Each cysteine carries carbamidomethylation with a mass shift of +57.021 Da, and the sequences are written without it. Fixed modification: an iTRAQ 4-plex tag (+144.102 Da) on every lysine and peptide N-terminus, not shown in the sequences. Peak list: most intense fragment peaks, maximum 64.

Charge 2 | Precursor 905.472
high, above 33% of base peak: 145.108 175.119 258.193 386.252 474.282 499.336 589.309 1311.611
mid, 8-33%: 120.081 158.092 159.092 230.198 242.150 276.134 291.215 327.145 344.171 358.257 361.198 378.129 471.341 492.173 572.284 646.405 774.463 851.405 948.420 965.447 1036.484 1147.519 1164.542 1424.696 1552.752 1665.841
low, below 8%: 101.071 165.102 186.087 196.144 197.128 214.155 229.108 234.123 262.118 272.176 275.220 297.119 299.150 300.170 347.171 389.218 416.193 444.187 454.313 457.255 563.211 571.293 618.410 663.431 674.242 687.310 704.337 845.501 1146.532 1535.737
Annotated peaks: 175.119 y1 +R | 361.198 y2 +W | 474.282 y3 +L | 589.309 y4 +D | 704.337 y5 +D | 851.405 y6 +F | 965.447 y7 +N | 1036.484 y8 +A | 1164.542 y9 +Q | 1311.611 y10 +F | 1424.696 y11 +I | 1552.752 y12 +Q | 258.193 b1 +L | 386.252 b2 +Q | 499.336 b3 +I | 646.405 b4 +F | 774.463 b5 +Q | 845.501 b6 +A | 158.092 y1-NH3 | 344.171 y2-NH3 | 457.255 y3-NH3 | 571.293 y4-H2O | 572.284 y4-NH3 | 687.310 y5-NH3 | 948.420 y7-NH3 | 1146.532 y9-H2O | 1147.519 y9-NH3 | 1535.737 y12-NH3 | 230.198 a1 | 358.257 a2 | 471.341 a3 | 618.410 a4 | 186.087 internal AN | 214.155 internal QI-CO | 234.123 internal NF-CO | 242.150 internal QI | 262.118 internal NF | 272.176 internal LW-CO | 276.134 internal FQ | 300.170 internal LW | 347.171 internal FQA | 378.129 internal FDD | 389.218 internal QIF | 492.173 internal NFDD | 101.071 immonium Q | 120.081 immonium F | 159.092 immonium W | 145.108 cleaved tag
Candidates: {"LQIFQANFDDLWR": "99%"}
Formula: C82[13C]3H124N21[15N]O22
Matched intensity: 91%
Backbone bonds with an ion: 12 of 12
Neutral mass: 1808.929 Da
Stretches of unproven order: none

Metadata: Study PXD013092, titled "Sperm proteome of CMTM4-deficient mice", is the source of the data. Source organism: Mus musculus. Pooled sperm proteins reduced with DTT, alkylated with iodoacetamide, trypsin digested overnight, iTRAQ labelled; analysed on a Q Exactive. Sample details: material: sperm; itraq mix: Cmtm4 knockout and wild type. The digestion used trypsin. The instrument in this experiment was Q Exactive.